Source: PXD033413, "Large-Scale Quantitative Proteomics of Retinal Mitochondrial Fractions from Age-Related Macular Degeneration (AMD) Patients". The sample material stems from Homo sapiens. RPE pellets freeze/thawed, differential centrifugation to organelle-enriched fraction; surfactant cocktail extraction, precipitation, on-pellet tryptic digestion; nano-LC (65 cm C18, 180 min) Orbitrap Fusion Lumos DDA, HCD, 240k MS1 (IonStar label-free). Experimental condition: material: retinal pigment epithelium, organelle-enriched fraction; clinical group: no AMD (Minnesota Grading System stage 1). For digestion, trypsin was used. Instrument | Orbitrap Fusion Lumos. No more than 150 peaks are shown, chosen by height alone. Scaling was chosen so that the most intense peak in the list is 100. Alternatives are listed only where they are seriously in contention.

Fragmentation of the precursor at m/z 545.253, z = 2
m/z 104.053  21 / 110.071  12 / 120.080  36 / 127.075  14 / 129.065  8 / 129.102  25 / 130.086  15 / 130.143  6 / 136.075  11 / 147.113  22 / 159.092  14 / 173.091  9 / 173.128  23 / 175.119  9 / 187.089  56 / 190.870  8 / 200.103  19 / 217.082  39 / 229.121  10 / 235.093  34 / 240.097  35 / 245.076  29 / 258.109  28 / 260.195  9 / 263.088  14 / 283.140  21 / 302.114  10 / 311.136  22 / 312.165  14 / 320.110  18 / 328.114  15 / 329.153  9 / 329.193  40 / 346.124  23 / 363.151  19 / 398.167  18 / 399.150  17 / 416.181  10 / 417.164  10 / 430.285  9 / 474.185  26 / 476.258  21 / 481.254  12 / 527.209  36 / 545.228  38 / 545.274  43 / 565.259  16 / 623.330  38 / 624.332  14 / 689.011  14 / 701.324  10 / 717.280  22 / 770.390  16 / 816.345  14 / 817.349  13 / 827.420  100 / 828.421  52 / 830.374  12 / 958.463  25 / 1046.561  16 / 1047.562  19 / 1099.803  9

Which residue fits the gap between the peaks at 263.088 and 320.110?
Here the gap is 57.022, a match for glycine (G) with its residue mass of 57.021.

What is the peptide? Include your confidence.
#1 MMGFFFPGR: secure, 99%

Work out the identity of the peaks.
  104.05 immonium M
  120.08 immonium F
  175.12 y1+
  235.09 a2+
  245.08 b2-H2O+
  263.09 b2+
  312.17 y5++
  320.11 b3+
  329.19 y3+
  476.26 y4+
  623.33 y5+
  624.33 y5+ isotope
  770.39 y6+
  827.42 y7+
  828.42 y7+ isotope
  958.46 y8+

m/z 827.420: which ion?
The peak at m/z 827.420 is the ion y7+, which here means the last 7 residues (GFFFPGR), charge 1+.

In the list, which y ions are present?
y1, y3, y4, y5, y6, y7 and y8.

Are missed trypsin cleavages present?
It has none.